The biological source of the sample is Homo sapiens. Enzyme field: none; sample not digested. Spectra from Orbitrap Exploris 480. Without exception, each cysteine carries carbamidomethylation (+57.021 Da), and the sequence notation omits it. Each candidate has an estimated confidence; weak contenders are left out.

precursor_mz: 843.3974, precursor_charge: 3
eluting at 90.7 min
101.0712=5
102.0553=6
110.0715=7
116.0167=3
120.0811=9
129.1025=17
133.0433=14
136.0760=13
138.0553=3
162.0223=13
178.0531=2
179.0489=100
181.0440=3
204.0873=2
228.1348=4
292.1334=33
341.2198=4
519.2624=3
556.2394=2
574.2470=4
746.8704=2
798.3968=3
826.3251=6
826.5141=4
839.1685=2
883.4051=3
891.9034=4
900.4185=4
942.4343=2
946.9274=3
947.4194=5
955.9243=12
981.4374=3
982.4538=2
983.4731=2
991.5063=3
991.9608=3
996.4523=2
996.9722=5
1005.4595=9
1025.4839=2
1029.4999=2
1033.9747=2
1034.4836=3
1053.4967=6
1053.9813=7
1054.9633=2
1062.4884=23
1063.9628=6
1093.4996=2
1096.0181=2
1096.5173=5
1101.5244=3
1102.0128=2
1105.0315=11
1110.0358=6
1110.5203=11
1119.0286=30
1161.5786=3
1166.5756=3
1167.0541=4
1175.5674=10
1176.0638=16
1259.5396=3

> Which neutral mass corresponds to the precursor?
The m/z less the proton mass (1.00728), all multiplied by 3, is 2527.170 Da.

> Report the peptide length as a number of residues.
It has 21 residues.

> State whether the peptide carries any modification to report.
No, none to report.

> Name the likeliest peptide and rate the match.
EDKNSPFYYDWHSLQVGGLIC
Est. probability: 90%

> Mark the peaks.
101.0712 Q immonium, 102.0553 a1, 110.0715 H immonium, 120.0811 F immonium, 133.0433 C(cam) immonium, 136.0760 Y immonium, 179.0489 y1, 228.1348 int. QV, 292.1334 y2, 341.2198 int. LQV, 519.2624 y5, 556.2394 b5-H2O, 574.2470 b5, 891.9034 b14++, 946.9274 b15-H2O++, 947.4194 b15-NH3++, 955.9243 b15++, 981.4374 b8, 996.4523 b16-H2O++, 1005.4595 b16++, 1033.9747 b17++, 1034.4836 b17++ M+1, 1053.4967 b18-H2O++, 1053.9813 b18-NH3++, 1062.4884 b18++, 1110.0358 b19-H2O++, 1110.5203 b19-NH3++, 1119.0286 b19++, 1166.5756 b20-H2O++, 1167.0541 b20-NH3++, 1175.5674 b20++, 1176.0638 b20++ M+1, 1259.5396 b10

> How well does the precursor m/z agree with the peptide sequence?
The computed m/z is 843.3899; the error is therefore +8.9 ppm.

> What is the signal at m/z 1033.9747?
The peak at m/z 1033.9747 is b17++: the first 17 residues (EDKNSPFYYDWHSLQVG), charge 2+.